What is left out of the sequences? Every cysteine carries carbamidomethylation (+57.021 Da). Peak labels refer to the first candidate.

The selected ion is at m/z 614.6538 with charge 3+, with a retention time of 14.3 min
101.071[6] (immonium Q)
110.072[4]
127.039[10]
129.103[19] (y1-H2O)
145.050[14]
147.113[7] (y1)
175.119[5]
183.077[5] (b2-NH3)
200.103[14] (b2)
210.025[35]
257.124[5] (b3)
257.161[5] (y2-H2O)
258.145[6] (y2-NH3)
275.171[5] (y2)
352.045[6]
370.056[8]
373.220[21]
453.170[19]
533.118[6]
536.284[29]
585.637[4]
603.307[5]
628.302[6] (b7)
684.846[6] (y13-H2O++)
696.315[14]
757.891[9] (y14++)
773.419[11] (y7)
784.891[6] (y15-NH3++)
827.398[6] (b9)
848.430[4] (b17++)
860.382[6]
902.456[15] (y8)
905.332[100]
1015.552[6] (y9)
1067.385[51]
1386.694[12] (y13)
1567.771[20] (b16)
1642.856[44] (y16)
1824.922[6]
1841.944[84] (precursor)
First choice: AQGAKGDAQLEAARAEQK
P(correct): 99%
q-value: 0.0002
Organism: Acanthamoeba castellanii
Precursor neutral mass: 1840.940 Da
Residues whose order the peaks leave open: A1-Q2, G6-D7, A8-Q9, A12-E16

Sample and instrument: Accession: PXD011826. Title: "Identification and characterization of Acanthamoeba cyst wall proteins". Sample origin: Acanthamoeba castellanii str. Neff. Cysts bead-beaten, cyst walls purified on Percoll gradient and membrane filtration, reduced, alkylated, trypsin or chymotrypsin digestion; C18 nanoUPLC, 2-40% ACN gradient 40 or 90 min, Q Exactive or Q Exactive HF, data-dependent. The protein sample was treated with trypsin for digestion.